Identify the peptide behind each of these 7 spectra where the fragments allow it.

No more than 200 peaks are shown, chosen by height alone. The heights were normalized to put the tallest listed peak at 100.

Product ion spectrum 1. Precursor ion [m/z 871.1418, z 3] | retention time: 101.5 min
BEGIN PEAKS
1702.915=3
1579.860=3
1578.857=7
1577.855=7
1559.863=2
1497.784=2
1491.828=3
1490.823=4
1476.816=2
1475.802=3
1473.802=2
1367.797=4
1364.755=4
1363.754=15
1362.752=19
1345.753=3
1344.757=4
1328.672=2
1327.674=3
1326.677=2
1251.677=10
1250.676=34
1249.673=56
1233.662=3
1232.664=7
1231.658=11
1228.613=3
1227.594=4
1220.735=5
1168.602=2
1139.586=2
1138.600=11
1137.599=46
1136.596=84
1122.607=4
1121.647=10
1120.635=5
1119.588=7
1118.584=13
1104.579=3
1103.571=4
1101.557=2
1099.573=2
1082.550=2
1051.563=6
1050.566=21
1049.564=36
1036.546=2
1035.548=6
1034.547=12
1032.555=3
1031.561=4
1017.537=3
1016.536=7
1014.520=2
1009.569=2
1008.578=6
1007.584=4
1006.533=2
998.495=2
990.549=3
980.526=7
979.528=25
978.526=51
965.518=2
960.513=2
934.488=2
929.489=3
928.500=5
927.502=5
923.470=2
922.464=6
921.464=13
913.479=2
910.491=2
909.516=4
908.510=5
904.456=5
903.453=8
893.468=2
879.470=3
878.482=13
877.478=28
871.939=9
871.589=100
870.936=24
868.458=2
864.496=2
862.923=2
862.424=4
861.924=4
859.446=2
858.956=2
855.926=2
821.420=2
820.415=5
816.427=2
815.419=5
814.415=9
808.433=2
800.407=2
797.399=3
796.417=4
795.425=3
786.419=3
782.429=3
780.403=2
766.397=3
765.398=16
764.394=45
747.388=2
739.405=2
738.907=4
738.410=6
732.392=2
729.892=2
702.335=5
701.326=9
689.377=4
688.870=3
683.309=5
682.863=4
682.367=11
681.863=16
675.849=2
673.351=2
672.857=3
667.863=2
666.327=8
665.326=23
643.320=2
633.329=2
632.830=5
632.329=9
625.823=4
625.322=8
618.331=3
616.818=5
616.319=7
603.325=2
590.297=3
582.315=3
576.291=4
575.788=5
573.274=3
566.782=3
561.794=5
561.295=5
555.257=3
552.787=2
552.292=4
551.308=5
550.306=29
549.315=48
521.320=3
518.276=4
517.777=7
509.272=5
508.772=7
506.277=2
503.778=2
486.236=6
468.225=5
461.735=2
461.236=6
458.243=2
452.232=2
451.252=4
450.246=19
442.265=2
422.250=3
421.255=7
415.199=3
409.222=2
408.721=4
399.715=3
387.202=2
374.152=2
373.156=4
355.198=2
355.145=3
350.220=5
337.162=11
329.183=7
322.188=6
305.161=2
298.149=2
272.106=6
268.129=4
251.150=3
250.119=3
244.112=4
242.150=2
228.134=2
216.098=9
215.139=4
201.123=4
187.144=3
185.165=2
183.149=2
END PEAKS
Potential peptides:
- AQHIVPC[Propionamide]TISQLLSATLVDEVFR (prob. 75%)
What each peak is: internal-TI-CO (187.144), internal-IS (201.123), internal-TI (215.139), internal-SQ (216.098), internal-QL (242.150), internal-PC[Propionamide]-CO (244.112), internal-HI (251.150), internal-PC[Propionamide] (272.106), y2-NH3 (305.161), y2 (322.188), internal-ISQ (329.183), b3 (337.162), internal-HIV (350.220), internal-PC[Propionamide]T-H2O (355.145), internal-PC[Propionamide]T (373.156), y3 (421.255), a4 (422.250), internal-ISQL (442.265), b4 (450.246), b4 isotope (451.252), b8-H2O++ (452.232), b8++ (461.236), b8++ isotope (461.735), internal-PC[Propionamide]TI (486.236), b9-H2O++ (508.772), b9-H2O++ isotope (509.272), b9++ (517.777), b9++ isotope (518.276), a5 (521.320), b5 (549.315), b10-H2O++ (552.292), b10++ (561.295), b10++ isotope (561.794), internal-PC[Propionamide]TIS (573.274), b11-H2O++ (616.319), b11-H2O++ isotope (616.818), b11++ (625.322), b11++ isotope (625.823), y5 (665.326), y5 isotope (666.327), b12-H2O++ (672.857), b12++ (681.863), b12++ isotope (682.367), b12++ 2nd isotope (682.863), internal-PC[Propionamide]TISQ (701.326), internal-PC[Propionamide]TISQ isotope (702.335), b13-NH3++ (729.892), b13++ (738.410), b13++ isotope (738.907), b13++ 2nd isotope (739.405), y6 (764.394), y6 isotope (765.398), y6 2nd isotope (766.397), b15-H2O++ (808.433), b7 (820.415), b7 isotope (821.420), b16-H2O++ (858.956), b16-NH3++ (859.446), y7 (877.478), y7 isotope (878.482), a8 (893.468), b8-H2O (903.453), b8-H2O isotope (904.456), b8 (921.464), b8 isotope (922.464), b8 2nd isotope (923.470), y8-H2O (960.513), y8 (978.526), y8 isotope (979.528), y8 2nd isotope (980.526), b9-H2O (1016.536), b9-H2O isotope (1017.537), b19++ (1031.561), b9 (1034.547), b9 isotope (1035.548), b9 2nd isotope (1036.546), y9 (1049.564), y9 isotope (1050.566), y9 2nd isotope (1051.563), b10-H2O (1103.571), b10-H2O isotope (1104.579), y10-H2O (1118.584), y10-H2O isotope (1119.588), y10 (1136.596), y10 isotope (1137.599), y10 2nd isotope (1138.600), y11-H2O (1231.658), y11-H2O isotope (1232.664), y11-H2O 2nd isotope (1233.662), y11 (1249.673), y11 isotope (1250.676), y11 2nd isotope (1251.677), y12-H2O (1344.757), y12-H2O isotope (1345.753), y13-NH3 (1473.802), b13 (1475.802), b13 isotope (1476.816), y13 (1490.823), y13 isotope (1491.828), y14 (1577.855), y14 isotope (1578.857), y14 2nd isotope (1579.860)

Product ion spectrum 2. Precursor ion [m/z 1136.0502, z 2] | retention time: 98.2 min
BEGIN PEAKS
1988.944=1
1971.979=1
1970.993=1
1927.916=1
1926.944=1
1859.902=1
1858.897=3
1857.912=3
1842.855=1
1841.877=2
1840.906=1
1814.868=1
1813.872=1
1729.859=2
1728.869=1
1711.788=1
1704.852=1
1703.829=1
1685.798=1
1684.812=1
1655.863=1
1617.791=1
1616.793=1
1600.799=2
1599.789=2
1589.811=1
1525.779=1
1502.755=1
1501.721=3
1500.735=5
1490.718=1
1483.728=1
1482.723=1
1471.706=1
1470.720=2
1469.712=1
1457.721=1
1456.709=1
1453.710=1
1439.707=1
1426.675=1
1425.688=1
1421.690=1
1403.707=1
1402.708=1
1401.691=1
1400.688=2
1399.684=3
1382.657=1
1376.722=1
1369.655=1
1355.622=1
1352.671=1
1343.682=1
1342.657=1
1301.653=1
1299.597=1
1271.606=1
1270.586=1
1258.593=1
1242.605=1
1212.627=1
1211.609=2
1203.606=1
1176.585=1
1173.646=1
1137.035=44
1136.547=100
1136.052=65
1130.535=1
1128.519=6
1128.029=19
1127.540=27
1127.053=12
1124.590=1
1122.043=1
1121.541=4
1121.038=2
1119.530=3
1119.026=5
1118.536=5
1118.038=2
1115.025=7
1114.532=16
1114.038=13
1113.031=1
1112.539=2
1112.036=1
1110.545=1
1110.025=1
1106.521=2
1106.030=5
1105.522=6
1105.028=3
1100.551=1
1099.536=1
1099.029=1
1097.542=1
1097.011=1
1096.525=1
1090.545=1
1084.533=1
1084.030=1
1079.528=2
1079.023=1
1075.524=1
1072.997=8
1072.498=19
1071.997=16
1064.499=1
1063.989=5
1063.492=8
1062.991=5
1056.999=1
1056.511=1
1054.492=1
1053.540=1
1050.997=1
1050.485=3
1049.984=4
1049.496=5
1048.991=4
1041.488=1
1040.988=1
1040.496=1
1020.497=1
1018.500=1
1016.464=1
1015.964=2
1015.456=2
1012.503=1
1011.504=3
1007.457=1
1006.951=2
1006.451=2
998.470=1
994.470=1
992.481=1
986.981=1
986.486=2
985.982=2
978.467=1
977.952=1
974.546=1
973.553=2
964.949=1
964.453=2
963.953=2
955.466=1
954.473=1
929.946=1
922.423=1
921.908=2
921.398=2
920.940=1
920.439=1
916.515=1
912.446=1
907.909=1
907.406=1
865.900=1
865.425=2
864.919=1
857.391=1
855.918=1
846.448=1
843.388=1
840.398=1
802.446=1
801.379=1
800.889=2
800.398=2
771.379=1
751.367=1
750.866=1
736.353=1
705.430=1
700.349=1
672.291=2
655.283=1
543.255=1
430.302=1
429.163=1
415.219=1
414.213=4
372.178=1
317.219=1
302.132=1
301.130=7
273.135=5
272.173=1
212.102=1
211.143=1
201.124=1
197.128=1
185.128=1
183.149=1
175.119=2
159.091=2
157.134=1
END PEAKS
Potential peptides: unassigned

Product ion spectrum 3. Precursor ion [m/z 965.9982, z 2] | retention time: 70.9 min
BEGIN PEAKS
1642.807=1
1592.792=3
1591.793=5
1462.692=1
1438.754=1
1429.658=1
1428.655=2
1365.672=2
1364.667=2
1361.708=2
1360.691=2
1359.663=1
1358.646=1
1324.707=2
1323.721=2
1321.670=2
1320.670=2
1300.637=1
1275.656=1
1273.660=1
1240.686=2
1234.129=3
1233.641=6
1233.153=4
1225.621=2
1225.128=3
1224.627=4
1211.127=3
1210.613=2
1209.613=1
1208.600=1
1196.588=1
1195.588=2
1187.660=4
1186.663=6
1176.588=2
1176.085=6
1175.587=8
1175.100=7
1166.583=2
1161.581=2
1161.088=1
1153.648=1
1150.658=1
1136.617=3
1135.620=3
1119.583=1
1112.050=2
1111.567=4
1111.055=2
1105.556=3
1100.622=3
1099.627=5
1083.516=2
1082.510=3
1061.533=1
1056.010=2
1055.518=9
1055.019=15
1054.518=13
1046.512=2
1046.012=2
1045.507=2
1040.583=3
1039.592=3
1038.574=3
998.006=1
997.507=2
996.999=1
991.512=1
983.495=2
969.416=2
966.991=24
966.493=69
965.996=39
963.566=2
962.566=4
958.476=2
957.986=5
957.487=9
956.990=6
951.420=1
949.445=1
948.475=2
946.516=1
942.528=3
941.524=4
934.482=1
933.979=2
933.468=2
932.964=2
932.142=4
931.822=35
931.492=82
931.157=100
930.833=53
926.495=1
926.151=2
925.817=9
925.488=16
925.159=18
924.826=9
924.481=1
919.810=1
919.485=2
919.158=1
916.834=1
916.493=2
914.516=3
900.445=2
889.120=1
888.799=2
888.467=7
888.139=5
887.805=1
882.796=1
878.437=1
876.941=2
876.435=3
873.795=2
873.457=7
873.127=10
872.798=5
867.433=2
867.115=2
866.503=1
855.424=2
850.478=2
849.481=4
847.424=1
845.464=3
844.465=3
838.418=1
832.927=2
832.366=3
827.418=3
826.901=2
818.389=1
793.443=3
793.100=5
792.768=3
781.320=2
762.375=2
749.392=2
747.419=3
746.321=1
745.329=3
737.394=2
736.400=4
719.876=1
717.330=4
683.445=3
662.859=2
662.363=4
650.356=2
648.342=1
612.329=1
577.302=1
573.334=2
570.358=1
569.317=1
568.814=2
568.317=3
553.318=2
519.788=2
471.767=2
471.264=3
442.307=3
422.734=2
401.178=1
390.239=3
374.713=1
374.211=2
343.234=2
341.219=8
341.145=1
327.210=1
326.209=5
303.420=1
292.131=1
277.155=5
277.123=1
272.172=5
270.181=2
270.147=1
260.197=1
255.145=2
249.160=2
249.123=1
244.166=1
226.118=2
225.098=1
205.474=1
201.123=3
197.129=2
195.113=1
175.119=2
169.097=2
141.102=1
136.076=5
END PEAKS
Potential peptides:
- LN[Ammonia-loss]GPQDHSHLLYSTIPR (prob. 20%)
- LNGPQ[Ammonia-loss]DHSHLLYSTIPR (prob. 15%)
What each peak is under the best match: imm Y (136.076), y1 (175.119), y2-NH3 (255.145), y2 (272.172), y5 (573.334), y11++ (662.363), y11++ isotope (662.859), a7 (717.330), y12++ (719.876), y6 (736.400), b7 (745.329), b8 (832.366), y7 (849.481), y7 isotope (850.478), y16-H2O++ (900.445), b9-H2O (951.420), prec-H2O++ (956.990), prec-NH3++ (957.487), prec-NH3++ isotope (957.986), y8 (962.566), y8 isotope (963.566), prec++ (965.996), prec++ isotope (966.493), prec++ 2nd isotope (966.991), b9 (969.416), b10 (1082.510), b10 isotope (1083.516), y9 (1099.627), y9 isotope (1100.622), y10 (1186.663), y10 isotope (1187.660), b11 (1195.588), b11 isotope (1196.588), y11 (1323.721), b12 (1358.646), b13-NH3 (1428.655), b13-NH3 isotope (1429.658), y12 (1438.754), b15-NH3 (1642.807)

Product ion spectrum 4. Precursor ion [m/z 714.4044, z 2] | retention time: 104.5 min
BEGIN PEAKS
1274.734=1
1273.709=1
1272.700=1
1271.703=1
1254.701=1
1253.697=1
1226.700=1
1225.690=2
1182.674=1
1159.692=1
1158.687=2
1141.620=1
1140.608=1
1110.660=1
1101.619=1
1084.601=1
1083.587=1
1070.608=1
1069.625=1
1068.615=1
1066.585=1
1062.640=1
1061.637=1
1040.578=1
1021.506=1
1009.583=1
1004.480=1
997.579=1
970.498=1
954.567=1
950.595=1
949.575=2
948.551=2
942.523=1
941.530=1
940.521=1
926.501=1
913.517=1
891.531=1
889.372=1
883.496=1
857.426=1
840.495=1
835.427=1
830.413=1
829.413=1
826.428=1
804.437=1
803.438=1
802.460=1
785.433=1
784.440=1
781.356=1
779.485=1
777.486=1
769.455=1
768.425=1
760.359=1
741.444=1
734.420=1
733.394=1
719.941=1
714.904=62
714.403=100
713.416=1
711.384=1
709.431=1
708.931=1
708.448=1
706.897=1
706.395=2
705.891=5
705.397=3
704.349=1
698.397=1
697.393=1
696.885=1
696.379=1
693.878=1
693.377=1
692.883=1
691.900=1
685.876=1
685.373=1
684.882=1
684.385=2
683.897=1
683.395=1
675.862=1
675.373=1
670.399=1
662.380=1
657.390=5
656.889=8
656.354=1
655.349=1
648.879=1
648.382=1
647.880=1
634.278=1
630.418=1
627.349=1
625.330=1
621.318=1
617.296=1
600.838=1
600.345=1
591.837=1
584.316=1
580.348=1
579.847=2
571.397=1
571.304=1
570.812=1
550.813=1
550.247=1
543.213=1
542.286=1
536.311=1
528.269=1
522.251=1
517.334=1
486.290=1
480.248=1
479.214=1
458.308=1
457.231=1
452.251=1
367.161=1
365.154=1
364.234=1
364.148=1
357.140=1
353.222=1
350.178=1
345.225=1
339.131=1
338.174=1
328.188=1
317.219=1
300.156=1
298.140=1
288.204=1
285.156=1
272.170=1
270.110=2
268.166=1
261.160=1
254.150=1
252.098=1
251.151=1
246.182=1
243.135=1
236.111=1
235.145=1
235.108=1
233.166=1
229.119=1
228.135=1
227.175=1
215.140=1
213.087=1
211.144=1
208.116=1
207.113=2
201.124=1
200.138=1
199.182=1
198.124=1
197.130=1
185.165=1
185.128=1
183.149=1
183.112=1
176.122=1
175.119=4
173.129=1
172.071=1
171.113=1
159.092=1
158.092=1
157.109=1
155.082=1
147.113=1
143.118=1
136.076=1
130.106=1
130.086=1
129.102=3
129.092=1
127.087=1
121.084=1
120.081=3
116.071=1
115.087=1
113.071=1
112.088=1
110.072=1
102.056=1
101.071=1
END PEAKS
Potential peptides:
- DLVEAVAHILGIR plus a sodium ion in place of a proton (+21.982 Da), site not determined (prob. 90%)
From protein: Fatty acid synthase (FASN, P49327)
What each peak is: imm H (110.072), imm R-NH3 (112.088), internal-AV-CO (143.118), y1-H2O (157.109), y1-NH3 (158.092), internal-AV (171.113), y1 (175.119), y1 isotope (176.122), internal-IL-CO (199.182), a2 (201.124), internal-IL (227.175), b2 (229.119), internal-HI (251.151), y2 (288.204), b3 (328.188), y3 (345.225), internal-HIL (364.234), y4 (458.308), b4 (479.214), a5 (522.251), b10++ (542.286), b5 (550.247), y10++ (550.813), b11++ (570.812), y5 (571.397), y11-NH3++ (591.837), y11++ (600.345), b12++ (627.349), y12-H2O++ (647.880), y12-H2O++ isotope (648.382), y12-H2O++ 2nd isotope (648.879), y12++ (656.889), y12++ isotope (657.390), prec-H2O++ (705.397), prec-NH3++ (705.891), prec-NH3++ isotope (706.395), prec-NH3++ 2nd isotope (706.897), y6 (708.448), prec++ (714.403), prec++ isotope (714.904), y7 (779.485), a8 (829.413), a8 isotope (830.413), b8 (857.426), y9 (949.575), b9 (970.498), b10 (1083.587), b11 (1140.608), b11 isotope (1141.620), y11-NH3 (1182.674), a12 (1225.690), a12 isotope (1226.700), b12 (1253.697), b12 isotope (1254.701)

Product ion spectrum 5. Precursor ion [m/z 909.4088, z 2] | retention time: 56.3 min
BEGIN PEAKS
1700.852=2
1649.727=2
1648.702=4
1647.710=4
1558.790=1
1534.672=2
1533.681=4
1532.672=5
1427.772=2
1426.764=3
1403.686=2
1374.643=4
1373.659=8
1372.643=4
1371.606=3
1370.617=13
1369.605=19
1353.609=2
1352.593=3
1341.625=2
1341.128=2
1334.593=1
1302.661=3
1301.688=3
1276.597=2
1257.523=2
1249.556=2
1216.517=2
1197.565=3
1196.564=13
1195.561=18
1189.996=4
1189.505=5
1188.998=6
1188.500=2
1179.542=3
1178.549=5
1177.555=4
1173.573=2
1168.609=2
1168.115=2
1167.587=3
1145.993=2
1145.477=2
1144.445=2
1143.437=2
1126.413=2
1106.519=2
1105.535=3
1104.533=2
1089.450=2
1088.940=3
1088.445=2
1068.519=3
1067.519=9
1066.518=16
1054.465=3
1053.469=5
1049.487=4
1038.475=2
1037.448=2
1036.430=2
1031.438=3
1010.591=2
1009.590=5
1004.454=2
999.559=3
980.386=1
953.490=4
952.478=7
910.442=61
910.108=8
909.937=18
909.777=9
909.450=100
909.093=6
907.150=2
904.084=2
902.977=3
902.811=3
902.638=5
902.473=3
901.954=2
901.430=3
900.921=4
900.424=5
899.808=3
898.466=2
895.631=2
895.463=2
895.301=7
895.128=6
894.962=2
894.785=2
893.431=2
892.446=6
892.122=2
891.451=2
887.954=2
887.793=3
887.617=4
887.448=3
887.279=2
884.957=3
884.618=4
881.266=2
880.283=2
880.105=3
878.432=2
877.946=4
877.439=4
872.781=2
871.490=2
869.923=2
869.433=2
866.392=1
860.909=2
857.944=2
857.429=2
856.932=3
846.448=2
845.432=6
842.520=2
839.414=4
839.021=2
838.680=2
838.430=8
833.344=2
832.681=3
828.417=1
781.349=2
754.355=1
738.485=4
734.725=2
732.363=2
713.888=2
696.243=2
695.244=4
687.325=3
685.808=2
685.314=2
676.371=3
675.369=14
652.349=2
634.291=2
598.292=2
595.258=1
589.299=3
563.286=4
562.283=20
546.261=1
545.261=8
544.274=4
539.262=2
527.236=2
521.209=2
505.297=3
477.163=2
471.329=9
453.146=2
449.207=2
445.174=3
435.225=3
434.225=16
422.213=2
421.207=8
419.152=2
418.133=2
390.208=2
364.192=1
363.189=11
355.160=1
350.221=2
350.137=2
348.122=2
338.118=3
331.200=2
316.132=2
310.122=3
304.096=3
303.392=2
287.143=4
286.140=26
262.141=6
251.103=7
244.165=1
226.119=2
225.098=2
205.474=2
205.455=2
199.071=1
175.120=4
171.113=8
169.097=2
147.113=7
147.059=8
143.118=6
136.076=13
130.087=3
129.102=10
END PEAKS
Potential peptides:
- VADYC[Propionamide]ENNYIQATDK (prob. 90%)
Molecular formula: C77H116N20O29S; Monoisotopic mass: 1816.7938 Da; Precursor mass error: +5.1 ppm; Cleavages seen: 13 of 14; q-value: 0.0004; From protein: Abl interactor 1 (ABI1, Q8IZP0); Order not shown by the fragments: V1-A2
What each peak is: y1-H2O (129.102), y1-NH3 (130.087), imm Y (136.076), a2 (143.118), y1 (147.113), b2 (171.113), y2 (262.141), b3 (286.140), b3 isotope (287.143), internal-C[Propionamide]E (304.096), internal-YC[Propionamide]-CO (310.122), internal-YC[Propionamide] (338.118), internal-ADY (350.137), y3 (363.189), y3 isotope (364.192), a4 (421.207), a4 isotope (422.213), y4 (434.225), y4 isotope (435.225), b4 (449.207), internal-DYC[Propionamide] (453.146), y5-H2O (544.274), y5-NH3 (545.261), y5-NH3 isotope (546.261), y5 (562.283), y5 isotope (563.286), y10++ (598.292), y6 (675.369), y6 isotope (676.371), y11++ (685.314), y7 (838.430), y8 (952.478), b8 (980.386), y9-NH3 (1049.487), y9 (1066.518), y9 isotope (1067.519), y9 2nd isotope (1068.519), b9-NH3 (1126.413), b9 (1143.437), b9 isotope (1144.445), y10-H2O (1177.555), y10-H2O isotope (1178.549), y10 (1195.561), y10 isotope (1196.564), y10 2nd isotope (1197.565), y11-NH3 (1352.593), y11 (1369.605), y11 isotope (1370.617), y12 (1532.672), y12 isotope (1533.681), y12 2nd isotope (1534.672), y13 (1647.710), y13 isotope (1648.702)

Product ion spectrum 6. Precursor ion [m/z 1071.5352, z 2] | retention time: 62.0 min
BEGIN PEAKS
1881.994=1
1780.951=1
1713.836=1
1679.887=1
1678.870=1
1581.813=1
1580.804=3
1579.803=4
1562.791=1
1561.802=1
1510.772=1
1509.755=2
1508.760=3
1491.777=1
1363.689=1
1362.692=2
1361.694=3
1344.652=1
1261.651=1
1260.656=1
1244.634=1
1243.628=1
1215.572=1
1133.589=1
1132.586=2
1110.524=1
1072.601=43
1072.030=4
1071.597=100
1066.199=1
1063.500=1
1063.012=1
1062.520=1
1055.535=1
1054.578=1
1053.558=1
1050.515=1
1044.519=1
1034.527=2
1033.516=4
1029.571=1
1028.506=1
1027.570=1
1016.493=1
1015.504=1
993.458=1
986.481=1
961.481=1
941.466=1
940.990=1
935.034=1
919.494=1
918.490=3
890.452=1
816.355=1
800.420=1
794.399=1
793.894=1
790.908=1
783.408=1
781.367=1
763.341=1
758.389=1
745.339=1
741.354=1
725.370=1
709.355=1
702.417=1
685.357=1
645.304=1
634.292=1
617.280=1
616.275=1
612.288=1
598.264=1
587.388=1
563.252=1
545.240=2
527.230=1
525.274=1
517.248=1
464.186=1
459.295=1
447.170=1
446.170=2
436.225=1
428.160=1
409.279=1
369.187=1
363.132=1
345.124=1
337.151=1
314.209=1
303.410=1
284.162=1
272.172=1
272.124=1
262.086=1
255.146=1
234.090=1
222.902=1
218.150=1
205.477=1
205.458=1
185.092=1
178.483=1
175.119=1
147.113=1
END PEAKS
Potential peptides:
- TC[Carbamidomethyl]TTVAFTQVN[Deamidated]SEDKGALAK (prob. 90%)
Molecular formula: C90H148N24O34S; Monoisotopic mass: 2141.0310 Da; Precursor mass error: +11.6 ppm; Cleavages seen: 15 of 19; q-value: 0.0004; From protein: Large ribosomal subunit protein eL8 (RPL7A, P62424); Order not shown by the fragments: T1-C2, S12-E13, G16-L18
What each peak is: y1 (147.113), y2 (218.150), a2 (234.090), b2 (262.086), y3-NH3 (314.209), b3-H2O (345.124), b3 (363.132), b4-H2O (446.170), b4-H2O isotope (447.170), y5 (459.295), b4 (464.186), b5-H2O (545.240), b5 (563.252), y6 (587.388), b6-H2O (616.275), b6-H2O isotope (617.280), b6 (634.292), y7 (702.417), b7-H2O (763.341), b7 (781.367), y17++ (890.452), y9 (918.490), y9 isotope (919.494), y18++ (940.990), y10-H2O (1015.504), y10-NH3 (1016.493), y10 (1033.516), y10 isotope (1034.527), prec-H2O++ (1062.520), y11 (1132.586), y11 isotope (1133.589), y12-NH3 (1243.628), y12-NH3 isotope (1244.634), y12 (1260.656), y12 isotope (1261.651), y13-NH3 (1344.652), y13 (1361.694), y13 isotope (1362.692), y13 2nd isotope (1363.689), y14 (1508.760), y14 isotope (1509.755), y15-H2O (1561.802), y15 (1579.803), y15 isotope (1580.804), y15 2nd isotope (1581.813), y16 (1678.870), y16 isotope (1679.887)

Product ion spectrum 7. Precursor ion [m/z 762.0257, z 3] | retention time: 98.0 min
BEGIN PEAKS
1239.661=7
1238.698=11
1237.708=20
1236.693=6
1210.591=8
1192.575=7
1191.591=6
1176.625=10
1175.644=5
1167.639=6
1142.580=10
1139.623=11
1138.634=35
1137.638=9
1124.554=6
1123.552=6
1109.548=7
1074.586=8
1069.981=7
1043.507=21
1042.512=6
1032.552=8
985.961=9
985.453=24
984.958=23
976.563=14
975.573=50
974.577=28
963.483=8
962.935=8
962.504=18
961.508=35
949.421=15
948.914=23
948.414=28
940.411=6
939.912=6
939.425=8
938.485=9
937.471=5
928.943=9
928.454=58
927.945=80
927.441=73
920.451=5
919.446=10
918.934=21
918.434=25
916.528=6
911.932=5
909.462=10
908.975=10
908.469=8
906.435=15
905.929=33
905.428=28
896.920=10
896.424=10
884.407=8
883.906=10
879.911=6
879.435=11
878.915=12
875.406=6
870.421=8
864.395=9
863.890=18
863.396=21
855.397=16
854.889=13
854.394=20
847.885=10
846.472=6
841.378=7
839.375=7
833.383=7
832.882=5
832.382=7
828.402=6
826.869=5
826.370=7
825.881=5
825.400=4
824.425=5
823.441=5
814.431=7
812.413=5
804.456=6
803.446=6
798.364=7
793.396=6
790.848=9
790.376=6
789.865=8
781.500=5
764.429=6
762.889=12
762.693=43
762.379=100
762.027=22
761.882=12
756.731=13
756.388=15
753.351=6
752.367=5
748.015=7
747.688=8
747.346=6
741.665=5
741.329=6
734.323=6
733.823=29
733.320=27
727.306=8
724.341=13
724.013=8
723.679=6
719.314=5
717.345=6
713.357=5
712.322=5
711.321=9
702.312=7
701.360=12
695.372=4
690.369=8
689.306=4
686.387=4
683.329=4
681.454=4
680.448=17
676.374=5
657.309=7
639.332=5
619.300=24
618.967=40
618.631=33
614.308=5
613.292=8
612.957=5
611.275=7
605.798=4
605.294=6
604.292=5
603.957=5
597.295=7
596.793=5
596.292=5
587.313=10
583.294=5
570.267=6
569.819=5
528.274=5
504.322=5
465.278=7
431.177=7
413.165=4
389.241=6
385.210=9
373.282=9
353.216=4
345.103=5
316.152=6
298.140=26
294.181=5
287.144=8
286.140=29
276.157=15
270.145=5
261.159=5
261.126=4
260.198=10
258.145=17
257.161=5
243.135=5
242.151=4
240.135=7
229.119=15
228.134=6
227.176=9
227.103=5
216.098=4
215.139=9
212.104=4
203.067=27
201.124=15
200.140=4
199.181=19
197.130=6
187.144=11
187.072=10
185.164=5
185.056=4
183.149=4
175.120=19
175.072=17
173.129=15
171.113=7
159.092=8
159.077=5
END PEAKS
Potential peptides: unassigned

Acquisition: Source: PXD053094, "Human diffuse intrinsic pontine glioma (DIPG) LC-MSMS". Derived from Homo sapiens. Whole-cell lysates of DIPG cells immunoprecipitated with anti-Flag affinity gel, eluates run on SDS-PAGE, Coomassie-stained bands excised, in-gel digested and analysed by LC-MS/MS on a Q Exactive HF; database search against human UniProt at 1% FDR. Conditions of this sample: material: anti-Flag immunoprecipitate from whole-cell lysate; extract: Flag affinity pull-down, SDS-PAGE gel bands. Proteins were cut into peptides with trypsin. Measured on Q Exactive HF (HCD).